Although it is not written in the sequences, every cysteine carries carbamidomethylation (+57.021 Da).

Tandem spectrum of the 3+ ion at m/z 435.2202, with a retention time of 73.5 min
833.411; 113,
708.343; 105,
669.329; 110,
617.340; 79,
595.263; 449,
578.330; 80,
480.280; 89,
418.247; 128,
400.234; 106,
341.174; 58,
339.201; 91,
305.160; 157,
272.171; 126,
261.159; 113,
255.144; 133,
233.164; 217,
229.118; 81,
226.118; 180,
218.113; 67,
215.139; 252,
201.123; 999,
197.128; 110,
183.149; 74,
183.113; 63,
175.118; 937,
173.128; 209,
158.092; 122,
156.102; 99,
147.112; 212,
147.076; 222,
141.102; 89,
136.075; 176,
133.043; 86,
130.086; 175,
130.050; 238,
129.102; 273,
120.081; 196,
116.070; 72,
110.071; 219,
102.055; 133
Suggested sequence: DIELSEHFSVK, 90%
Molecular formula: C58H90N14O20; Calculated monoisotopic mass: 1302.6456 Da; Error: -5.2 ppm; Precursor neutral mass: 1302.639 Da; Order taken from the database: D1-I2, E3-L4, S5-E6, F8-V10
Labelled peaks:
102.055	E immonium
110.071	H immonium
120.081	F immonium
129.102	y_1-H2O
130.086	y_1-NH3
147.112	y_1
201.123	a_2
229.118	b_2
480.280	y_4
617.340	y_5
833.411	y_7

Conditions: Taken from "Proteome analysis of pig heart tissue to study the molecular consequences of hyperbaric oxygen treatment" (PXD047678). The specimen is from Sus scrofa domesticus. Recorded for this sample: material: heart tissue (left ventricle); treatment: control (normobaric ventilation); extract: Triton X-100 insoluble pellet (myofilaments). Proteins were digested with trypsin. Acquisition details: instrument Q Exactive, fragmentation HCD.